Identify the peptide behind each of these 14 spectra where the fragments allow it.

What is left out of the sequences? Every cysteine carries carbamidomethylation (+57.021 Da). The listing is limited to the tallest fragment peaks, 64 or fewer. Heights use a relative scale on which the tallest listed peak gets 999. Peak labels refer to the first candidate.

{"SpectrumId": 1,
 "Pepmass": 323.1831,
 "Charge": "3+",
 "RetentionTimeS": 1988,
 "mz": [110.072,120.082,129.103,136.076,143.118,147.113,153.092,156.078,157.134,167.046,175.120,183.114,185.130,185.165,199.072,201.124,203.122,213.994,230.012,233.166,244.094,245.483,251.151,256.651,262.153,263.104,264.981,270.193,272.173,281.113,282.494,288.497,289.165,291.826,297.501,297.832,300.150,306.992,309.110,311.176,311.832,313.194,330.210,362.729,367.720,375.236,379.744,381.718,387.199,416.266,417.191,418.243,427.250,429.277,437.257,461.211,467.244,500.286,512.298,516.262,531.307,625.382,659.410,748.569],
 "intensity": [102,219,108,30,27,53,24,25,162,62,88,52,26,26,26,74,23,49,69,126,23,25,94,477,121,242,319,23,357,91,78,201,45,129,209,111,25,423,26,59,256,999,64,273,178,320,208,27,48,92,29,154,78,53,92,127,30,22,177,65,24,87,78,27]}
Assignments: 313.194 (y(5) 2+); 256.651 (y(4) 2+); 375.236 (y(3)); 362.729 (y(6) 2+); 512.298 (y(4)); 418.243 (y(7)-H2O 2+); 262.153 (y(2)); 110.072 (imm H); 175.120 (y(1)); 625.382 (y(5)); 427.250 (y(7) 2+); 244.094 (b(2))
Call: NEVLHISR
Reliability: near certain
Modifications: none
Taxon: Homo sapiens
Residues whose order the peaks leave open: none

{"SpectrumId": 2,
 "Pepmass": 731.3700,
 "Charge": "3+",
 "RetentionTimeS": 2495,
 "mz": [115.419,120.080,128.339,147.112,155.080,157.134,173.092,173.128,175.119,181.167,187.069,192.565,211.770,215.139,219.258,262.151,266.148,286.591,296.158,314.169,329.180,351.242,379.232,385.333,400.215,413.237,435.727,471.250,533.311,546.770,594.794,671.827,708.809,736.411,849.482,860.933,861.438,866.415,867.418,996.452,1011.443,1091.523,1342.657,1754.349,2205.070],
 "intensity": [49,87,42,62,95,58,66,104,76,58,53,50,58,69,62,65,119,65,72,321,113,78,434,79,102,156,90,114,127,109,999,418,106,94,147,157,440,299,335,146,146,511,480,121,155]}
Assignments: 594.794 (y(11) 2+); 1091.523 (y(10)); 1342.657 (y(13)); 861.438 (y(17) 2+ isotope); 379.232 (internal PPAL); 671.827 (y(13) 2+); 867.418 (y(7) isotope); 866.415 (y(7)); 860.933 (y(17) 2+); 849.482 (b(9)); 266.148 (internal APP); 471.250 (b(5)); 329.180 (b(3)); 173.128 (a(2)); 400.215 (b(4)); 155.080 (internal PG); 736.411 (b(8)); 175.119 (y(1)); 262.151 (y(2))
Call: TVQAAPPALPGPPGAPVNMYSR at M+1
Reliability: very likely
Modifications: none
Taxon: Homo sapiens
Residues whose order the peaks leave open: T1-Q3, P6-A8, P10-G11, P13-A15, P16-Y20

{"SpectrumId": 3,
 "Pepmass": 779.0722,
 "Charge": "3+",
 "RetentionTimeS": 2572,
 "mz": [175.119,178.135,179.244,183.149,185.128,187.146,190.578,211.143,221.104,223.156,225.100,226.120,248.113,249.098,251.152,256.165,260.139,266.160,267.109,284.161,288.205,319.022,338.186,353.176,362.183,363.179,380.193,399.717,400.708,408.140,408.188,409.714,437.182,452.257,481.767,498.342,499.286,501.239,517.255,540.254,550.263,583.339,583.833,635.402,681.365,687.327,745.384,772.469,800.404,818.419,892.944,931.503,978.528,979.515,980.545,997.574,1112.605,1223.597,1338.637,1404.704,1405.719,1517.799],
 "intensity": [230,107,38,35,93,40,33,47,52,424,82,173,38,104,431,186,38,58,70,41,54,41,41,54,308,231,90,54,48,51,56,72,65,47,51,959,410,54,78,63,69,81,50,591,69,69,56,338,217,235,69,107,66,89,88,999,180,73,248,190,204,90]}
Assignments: 997.574 (y(8)); 498.342 (y(4)); 635.402 (y(5)); 251.152 (b(2)); 223.156 (a(2)); 499.286 (y(8) 2+); 772.469 (y(6)); 362.183 (b(3)-H2O); 1338.637 (b(11)); 818.419 (b(7)); 363.179 (internal PQH); 175.119 (y(1)); 800.404 (b(7)-H2O); 1405.719 (y(11) isotope); 1404.704 (y(11)); 1112.605 (y(9)); 226.120 (internal PQ); 931.503 (b(8)); 249.098 (internal EH-H2O); 1517.799 (y(12)); 380.193 (b(3)); 980.545 (y(8)-NH3); 225.100 (internal HS); 517.255 (b(4)); 1223.597 (b(10)); 409.714 (b(7) 2+); 267.109 (internal EH); 687.327 (b(6)-H2O); 288.205 (y(2)); 353.176 (b(6) 2+); 408.140 (internal YED); 400.708 (b(7)-H2O 2+); 211.143 (internal PL); 183.149 (internal PL-CO)
Call: HLEHSTIIYEDPQHHPLLR
Reliability: near certain
Modifications: none
Taxon: Homo sapiens
Residues whose order the peaks leave open: H1-L2, S5-T6, Y9-E10, P12-Q13, P16-L17

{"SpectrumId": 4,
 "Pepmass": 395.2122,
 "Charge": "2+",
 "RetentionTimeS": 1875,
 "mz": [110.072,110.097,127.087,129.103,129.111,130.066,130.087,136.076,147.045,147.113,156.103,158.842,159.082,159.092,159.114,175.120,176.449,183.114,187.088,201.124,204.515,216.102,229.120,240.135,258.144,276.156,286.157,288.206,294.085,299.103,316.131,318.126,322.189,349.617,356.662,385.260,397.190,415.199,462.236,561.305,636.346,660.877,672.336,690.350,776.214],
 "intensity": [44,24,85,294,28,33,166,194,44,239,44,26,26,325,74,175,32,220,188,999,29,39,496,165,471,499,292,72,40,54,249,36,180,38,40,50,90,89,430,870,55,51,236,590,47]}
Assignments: 201.124 (a(2)); 561.305 (y(4)); 690.350 (y(5)); 276.156 (y(2)); 229.120 (b(2)); 258.144 (y(2)-H2O); 462.236 (y(3)); 159.092 (imm W); 129.103 (y(1)-H2O); 286.157 (internal VW); 316.131 (internal WE); 147.113 (y(1)); 672.336 (y(5)-H2O); 130.087 (y(1)-NH3); 397.190 (internal EVW-H2O); 415.199 (internal EVW)
Call: VEVWEK
Reliability: near certain
Modifications: none
Taxon: Homo sapiens
Residues whose order the peaks leave open: none

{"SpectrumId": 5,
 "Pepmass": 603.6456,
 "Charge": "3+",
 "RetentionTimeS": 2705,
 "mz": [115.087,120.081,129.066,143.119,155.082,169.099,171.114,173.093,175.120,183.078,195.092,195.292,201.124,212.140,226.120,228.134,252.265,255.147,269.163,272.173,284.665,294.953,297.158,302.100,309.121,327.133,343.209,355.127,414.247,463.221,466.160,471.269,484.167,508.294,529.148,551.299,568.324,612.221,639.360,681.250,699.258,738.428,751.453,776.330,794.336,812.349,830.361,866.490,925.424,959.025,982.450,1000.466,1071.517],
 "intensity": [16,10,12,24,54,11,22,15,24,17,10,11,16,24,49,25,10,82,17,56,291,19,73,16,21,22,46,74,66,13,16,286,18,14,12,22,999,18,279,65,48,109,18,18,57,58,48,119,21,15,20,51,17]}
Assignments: 568.324 (y(6)); 284.665 (y(6) 2+); 471.269 (y(5)); 639.360 (y(7)); 866.490 (y(10)); 738.428 (y(8)); 255.147 (y(2)-NH3); 355.127 (b(4)-H2O); 297.158 (internal APGA); 414.247 (y(4)); 812.349 (b(8)-H2O); 272.173 (y(2)); 155.082 (internal PG); 1000.466 (b(10)); 226.120 (internal APG); 699.258 (b(7)-H2O); 830.361 (b(8)); 343.209 (y(3)); 228.134 (internal GAV); 143.119 (internal LG-CO); 175.120 (y(1)); 171.114 (internal LG); 551.299 (y(6)-NH3); 925.424 (b(9)-H2O); 982.450 (b(10)-H2O); 484.167 (b(5)-H2O); 183.078 (b(2)-H2O); 302.100 (internal GDE); 201.124 (internal SL); 173.093 (a(2)); 129.066 (internal AG); 169.099 (internal AP)
Call: EAGDEQSLLGAVAPGAAPR
Reliability: near certain
Modifications: none
Taxon: Homo sapiens
Residues whose order the peaks leave open: E1-L8

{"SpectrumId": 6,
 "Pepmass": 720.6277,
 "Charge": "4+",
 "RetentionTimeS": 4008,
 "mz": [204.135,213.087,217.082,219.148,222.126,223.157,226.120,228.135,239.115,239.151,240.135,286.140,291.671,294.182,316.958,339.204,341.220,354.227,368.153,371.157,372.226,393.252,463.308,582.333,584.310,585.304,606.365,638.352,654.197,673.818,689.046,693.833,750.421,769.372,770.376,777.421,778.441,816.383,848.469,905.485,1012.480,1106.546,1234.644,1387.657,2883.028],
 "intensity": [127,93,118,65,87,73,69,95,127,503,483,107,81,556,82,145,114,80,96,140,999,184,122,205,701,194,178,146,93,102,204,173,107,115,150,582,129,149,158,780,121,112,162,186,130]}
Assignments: 905.485 (y(10)); 777.421 (y(8)); 294.182 (y(2)); 239.151 (b(2)-H2O); 240.135 (b(2)-NH3); 1387.657 (b(12)-NH3); 393.252 (y(3)); 606.365 (y(6)); 693.833 (b(12)-H2O 2+); 1234.644 (y(13)); 848.469 (y(9)); 638.352 (b(6)-NH3); 339.204 (b(3)-NH3); 217.082 (internal SE); 286.140 (internal VGE)
Call: QKVGELKDDDFEKISELGAGNGGVVFK
Reliability: very likely
Modifications: none
Taxon: Homo sapiens
Residues whose order the peaks leave open: Q1-I14, S15-L17, G20-N21, G22-V24, F26-K27

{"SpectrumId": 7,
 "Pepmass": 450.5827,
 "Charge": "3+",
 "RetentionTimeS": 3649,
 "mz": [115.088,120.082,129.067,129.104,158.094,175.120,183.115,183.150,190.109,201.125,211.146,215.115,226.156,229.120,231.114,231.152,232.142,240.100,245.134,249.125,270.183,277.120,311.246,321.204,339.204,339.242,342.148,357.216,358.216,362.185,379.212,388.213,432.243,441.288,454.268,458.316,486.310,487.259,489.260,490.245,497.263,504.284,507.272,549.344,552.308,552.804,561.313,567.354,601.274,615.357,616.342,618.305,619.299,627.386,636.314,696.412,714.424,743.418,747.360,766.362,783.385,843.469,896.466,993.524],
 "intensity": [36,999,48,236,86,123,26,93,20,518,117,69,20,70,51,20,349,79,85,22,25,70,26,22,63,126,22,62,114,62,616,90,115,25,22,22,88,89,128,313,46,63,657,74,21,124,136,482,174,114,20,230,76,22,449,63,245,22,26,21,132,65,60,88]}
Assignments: 120.082 (imm F); 507.272 (y(4)); 379.212 (y(3)); 201.125 (a(2)); 567.354 (b(5)); 636.314 (y(5)); 232.142 (y(2)); 490.245 (y(4)-NH3); 714.424 (b(6)); 618.305 (y(5)-H2O); 561.313 (y(9) 2+); 783.385 (y(6)); 489.260 (y(4)-H2O); 339.242 (internal LKP); 552.804 (y(9)-NH3 2+); 175.120 (y(1)); 211.146 (internal PL); 358.216 (internal PLF); 183.150 (internal PL-CO); 487.259 (internal PLFE); 993.524 (y(8)); 486.310 (internal KPLF); 158.094 (y(1)-NH3); 549.344 (b(5)-H2O); 277.120 (internal FE); 229.120 (b(2)); 215.115 (y(2)-NH3); 843.469 (b(7)); 339.204 (b(3)-H2O); 696.412 (b(6)-H2O); 362.185 (y(3)-NH3); 357.216 (b(3)); 896.466 (y(7)); 497.263 (y(8) 2+); 249.125 (internal FE-CO); 454.268 (b(4)); 766.362 (y(6)-NH3); 552.308 (y(9)-H2O 2+); 190.109 (y(3) 2+); 226.156 (internal KP)
Call: DLKPLFEQFGR
Reliability: toss-up
Competing matches: DLKPIFEQFGR, toss-up

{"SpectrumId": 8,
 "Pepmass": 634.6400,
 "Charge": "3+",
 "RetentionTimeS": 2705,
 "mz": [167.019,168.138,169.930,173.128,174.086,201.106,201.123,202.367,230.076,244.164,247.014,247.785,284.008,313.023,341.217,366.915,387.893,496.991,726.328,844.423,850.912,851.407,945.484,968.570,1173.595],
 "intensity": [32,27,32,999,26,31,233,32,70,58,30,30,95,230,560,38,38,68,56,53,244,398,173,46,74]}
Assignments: 173.128 (a(2)); 341.217 (y(3)); 851.407 (y(16) 2+); 201.123 (b(2)); 945.484 (y(8)); 1173.595 (y(10)); 230.076 (internal GGD); 244.164 (y(2)); 844.423 (y(7))
Call: SLGGDEGLDITQ[Deamidated]DMKPPK
Reliability: very likely
Modifications: deamidation on Q12
Taxon: Homo sapiens
Residues whose order the peaks leave open: S1-L2, G3-L8, D9-I10, Q12-K15, P17-K18

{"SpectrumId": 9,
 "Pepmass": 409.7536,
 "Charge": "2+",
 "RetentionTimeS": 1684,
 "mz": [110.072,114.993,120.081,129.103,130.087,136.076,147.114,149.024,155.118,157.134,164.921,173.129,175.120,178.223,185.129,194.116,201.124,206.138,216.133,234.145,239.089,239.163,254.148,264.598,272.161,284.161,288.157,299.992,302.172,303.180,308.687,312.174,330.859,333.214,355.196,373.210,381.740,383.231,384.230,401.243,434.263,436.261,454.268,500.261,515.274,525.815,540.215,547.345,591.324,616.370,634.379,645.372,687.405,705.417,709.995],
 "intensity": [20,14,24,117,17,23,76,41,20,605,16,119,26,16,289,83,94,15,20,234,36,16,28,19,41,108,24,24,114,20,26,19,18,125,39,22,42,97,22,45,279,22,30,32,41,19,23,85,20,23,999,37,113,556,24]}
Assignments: 634.379 (y(6)); 157.134 (a(2)); 705.417 (y(7)); 185.129 (b(2)); 434.263 (y(4)); 234.145 (y(2)); 333.214 (y(3)); 173.129 (internal SI-CO); 129.103 (y(1)-H2O); 302.172 (internal SIT); 687.405 (y(7)-H2O); 284.161 (internal SIT-H2O); 201.124 (internal SI); 547.345 (y(5)); 147.114 (y(1)); 401.243 (parent-NH3 2+); 272.161 (b(3)); 254.148 (b(3)-H2O); 308.687 (y(6)-H2O 2+); 288.157 (internal TVS); 616.370 (y(6)-H2O); 373.210 (internal ASIT); 216.133 (y(2)-H2O); 130.087 (y(1)-NH3)
Call: LASITVSK
Reliability: near certain
Modifications: none
Taxon: Homo sapiens
Residues whose order the peaks leave open: none

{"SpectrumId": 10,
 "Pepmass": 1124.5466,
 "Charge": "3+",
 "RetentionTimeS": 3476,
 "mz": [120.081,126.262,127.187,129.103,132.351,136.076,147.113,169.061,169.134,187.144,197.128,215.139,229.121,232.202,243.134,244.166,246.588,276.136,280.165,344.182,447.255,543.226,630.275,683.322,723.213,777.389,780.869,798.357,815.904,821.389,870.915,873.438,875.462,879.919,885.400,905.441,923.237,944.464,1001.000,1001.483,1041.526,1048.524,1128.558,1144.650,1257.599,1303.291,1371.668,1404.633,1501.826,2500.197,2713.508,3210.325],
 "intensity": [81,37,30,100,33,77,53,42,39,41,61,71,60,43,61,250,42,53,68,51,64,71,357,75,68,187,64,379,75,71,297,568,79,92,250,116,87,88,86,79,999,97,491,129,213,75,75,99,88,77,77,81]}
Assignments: 1041.526 (y(11)); 873.438 (y(9)); 1128.558 (y(12)); 870.915 (b(16)-H2O 2+); 244.166 (y(2)); 1257.599 (y(13)); 129.103 (y(1)-H2O); 1404.633 (b(12)); 1048.524 (b(19)-H2O 2+); 879.919 (b(16) 2+); 944.464 (y(10)); 120.081 (imm F); 136.076 (imm Y); 215.139 (internal TI); 197.128 (internal PV); 243.134 (internal IE); 147.113 (y(1)); 276.136 (b(3)); 344.182 (internal TIE); 187.144 (internal TI-CO); 169.134 (internal PV-CO)
Call: FGAYMQVHIQNDGPVTIELESPAPGTATSDPK at M+1
Reliability: likely
Competing matches: FGAYMQ[Deamidated]VHIQNDGPVTIELESPAPGTATSDPK, long shot
Taxon: Homo sapiens

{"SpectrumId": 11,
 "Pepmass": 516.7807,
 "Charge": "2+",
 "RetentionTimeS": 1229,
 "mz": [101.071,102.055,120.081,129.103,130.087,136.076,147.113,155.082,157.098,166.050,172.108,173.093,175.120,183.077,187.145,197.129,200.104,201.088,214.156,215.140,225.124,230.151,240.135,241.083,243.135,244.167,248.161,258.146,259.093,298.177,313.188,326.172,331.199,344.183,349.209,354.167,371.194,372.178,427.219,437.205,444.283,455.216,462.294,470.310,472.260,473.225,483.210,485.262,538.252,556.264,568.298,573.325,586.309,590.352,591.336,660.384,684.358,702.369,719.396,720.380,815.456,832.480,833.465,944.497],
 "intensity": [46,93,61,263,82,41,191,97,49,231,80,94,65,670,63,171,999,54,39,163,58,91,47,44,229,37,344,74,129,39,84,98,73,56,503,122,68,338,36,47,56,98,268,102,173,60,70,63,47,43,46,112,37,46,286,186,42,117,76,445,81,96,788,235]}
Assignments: 200.104 (b(2)); 833.465 (y(7)); 183.077 (b(2)-NH3); 349.209 (y(3)); 720.380 (y(6)); 248.161 (y(2)); 372.178 (internal LEQ[Deamidated]); 591.336 (y(5)); 462.294 (y(4)); 129.103 (y(1)-H2O); 944.497 (y(8)-NH3); 243.135 (internal LE); 147.113 (y(1)); 472.260 (y(8)-H2O 2+); 197.129 (internal LT-H2O); 215.140 (internal LT); 259.093 (internal EQ[Deamidated]); 354.167 (internal LEQ[Deamidated]-H2O); 702.369 (y(6)-H2O); 573.325 (y(5)-H2O); 326.172 (internal Q[Deamidated]LT-H2O); 102.055 (imm E); 230.151 (y(2)-H2O); 313.188 (b(3)); 130.087 (y(1)-NH3); 815.456 (y(7)-H2O); 172.108 (a(2)); 331.199 (y(3)-H2O); 371.194 (internal QLE); 187.145 (internal LT-CO); 485.262 (internal LEQ[Deamidated]L); 473.225 (internal EQ[Deamidated]LT); 225.124 (internal LE-H2O); 444.283 (y(4)-H2O); 344.183 (internal Q[Deamidated]LT); 101.071 (imm Q); 241.083 (internal EQ[Deamidated]-H2O); 684.358 (b(6))
Call: AQLEQ[Deamidated]LTTK
Reliability: near certain
Modifications: deamidation on Q5
Taxon: Homo sapiens
Residues whose order the peaks leave open: A1-Q2

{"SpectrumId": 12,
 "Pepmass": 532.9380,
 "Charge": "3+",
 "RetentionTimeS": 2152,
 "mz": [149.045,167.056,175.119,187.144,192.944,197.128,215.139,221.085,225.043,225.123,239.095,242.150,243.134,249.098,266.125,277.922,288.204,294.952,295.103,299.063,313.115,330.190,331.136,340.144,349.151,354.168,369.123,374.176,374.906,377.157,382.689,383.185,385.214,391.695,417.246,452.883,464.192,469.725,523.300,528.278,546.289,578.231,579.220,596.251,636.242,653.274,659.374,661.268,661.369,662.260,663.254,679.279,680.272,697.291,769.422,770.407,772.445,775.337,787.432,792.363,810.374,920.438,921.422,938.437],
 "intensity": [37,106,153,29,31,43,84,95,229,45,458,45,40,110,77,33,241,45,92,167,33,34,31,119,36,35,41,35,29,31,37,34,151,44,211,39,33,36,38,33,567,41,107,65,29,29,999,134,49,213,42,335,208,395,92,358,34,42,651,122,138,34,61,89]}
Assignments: 659.374 (y(5)); 787.432 (y(6)); 546.289 (y(4)); 697.291 (b(6)); 770.407 (y(6)-NH3); 679.279 (b(6)-H2O); 288.204 (y(2)); 417.246 (y(3)); 175.119 (y(1)); 385.214 (y(6)-H2O 2+); 810.374 (b(7)); 792.363 (b(7)-H2O); 340.144 (b(6)-H2O 2+); 249.098 (b(2)-NH3); 579.220 (b(5)-NH3); 769.422 (y(6)-H2O); 938.437 (b(8)); 215.139 (internal TL); 266.125 (b(2)); 242.150 (internal LQ); 225.123 (internal LE-H2O); 197.128 (internal TL-H2O); 578.231 (b(5)-H2O); 243.134 (internal LE); 469.725 (b(8) 2+); 349.151 (b(6) 2+); 330.190 (y(5) 2+); 464.192 (b(4)-NH3); 528.278 (y(4)-H2O); 377.157 (b(3)-NH3); 187.144 (internal TL-CO)
Call: QHQSDTLQLEELR
Reliability: near certain
Modifications: none
Taxon: Homo sapiens
Residues whose order the peaks leave open: Q1-H2, Q3-T6

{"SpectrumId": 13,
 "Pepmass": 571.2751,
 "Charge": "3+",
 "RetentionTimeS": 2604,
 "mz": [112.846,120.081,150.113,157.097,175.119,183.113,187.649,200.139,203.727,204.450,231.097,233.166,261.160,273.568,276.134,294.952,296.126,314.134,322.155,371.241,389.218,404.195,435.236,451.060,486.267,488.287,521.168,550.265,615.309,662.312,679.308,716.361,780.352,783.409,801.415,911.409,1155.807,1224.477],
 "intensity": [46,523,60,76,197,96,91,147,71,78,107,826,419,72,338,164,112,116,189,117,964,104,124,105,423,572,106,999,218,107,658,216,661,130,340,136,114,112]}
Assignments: 550.265 (y(4)); 389.218 (b(3)); 233.166 (a(2)); 780.352 (y(6)); 679.308 (y(5)); 488.287 (b(4)); 120.081 (imm F); 486.267 (y(4)-CH4SO); 261.160 (b(2)); 801.415 (b(7)); 276.134 (internal FQ); 615.309 (y(5)-CH4SO); 716.361 (y(6)-CH4SO); 175.119 (y(1)); 322.155 (y(2)); 911.409 (y(7)); 783.409 (b(7)-H2O); 435.236 (y(3)); 371.241 (y(3)-CH4SO); 314.134 (internal PSE); 296.126 (internal PSE-H2O); 231.097 (internal TE)
Call: IFQVPSEMTEDIM[Oxidation]R
Reliability: near certain
Modifications: oxidation on M13
Taxon: Homo sapiens
Residues whose order the peaks leave open: I1-F2, P5-E7

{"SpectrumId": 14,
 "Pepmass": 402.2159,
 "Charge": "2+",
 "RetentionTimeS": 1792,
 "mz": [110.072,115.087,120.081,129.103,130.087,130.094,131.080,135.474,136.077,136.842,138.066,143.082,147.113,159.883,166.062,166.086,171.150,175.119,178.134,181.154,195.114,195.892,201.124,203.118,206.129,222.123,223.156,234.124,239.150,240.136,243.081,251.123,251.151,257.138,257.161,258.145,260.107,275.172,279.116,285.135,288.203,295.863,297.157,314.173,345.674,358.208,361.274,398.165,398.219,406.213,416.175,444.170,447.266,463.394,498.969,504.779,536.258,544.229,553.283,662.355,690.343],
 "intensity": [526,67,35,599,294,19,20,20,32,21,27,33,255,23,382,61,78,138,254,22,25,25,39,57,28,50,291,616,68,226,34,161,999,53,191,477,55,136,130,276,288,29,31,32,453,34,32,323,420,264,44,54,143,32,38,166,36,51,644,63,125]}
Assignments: 251.151 (b(2)); 553.283 (y(4)); 129.103 (y(1)-H2O); 110.072 (imm H); 258.145 (y(2)-NH3); 345.674 (y(5) 2+); 398.219 (b(3)); 130.087 (y(1)-NH3); 223.156 (a(2)); 285.135 (internal HF); 406.213 (y(3)); 147.113 (y(1)); 257.161 (y(2)-H2O); 251.123 (internal FM-CO); 275.172 (y(2)); 279.116 (internal FM); 690.343 (y(5)); 260.107 (internal MQ); 416.175 (internal HFM); 536.258 (y(4)-NH3); 120.081 (imm F)
Call: LHFMQK
Reliability: near certain
Modifications: none
Taxon: Homo sapiens
Residues whose order the peaks leave open: none

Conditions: The sample derives from Homo sapiens. Digest: trypsin. Ions fragmented via HCD.